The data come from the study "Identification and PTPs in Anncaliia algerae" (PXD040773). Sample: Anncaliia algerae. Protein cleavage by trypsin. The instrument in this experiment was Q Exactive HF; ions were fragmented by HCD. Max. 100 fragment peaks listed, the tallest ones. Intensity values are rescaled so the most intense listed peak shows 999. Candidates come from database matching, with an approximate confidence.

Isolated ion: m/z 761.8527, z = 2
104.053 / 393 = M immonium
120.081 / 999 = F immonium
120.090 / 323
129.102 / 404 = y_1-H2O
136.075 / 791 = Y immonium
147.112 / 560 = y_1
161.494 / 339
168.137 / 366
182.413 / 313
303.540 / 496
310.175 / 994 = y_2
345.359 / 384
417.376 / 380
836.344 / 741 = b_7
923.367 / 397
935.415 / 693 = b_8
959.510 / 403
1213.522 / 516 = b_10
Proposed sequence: RNEYDSAVFMYK (confidence 0.90)
Monoisotopic mass: 1521.6922 Da
Matched intensity: 64%
Cleavages seen: 4 of 11
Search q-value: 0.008
From protein: Hsp70-like protein (H312_02450, A0A059EYP3)
Taxon: Anncaliia algerae
Measured neutral mass: 1521.691 Da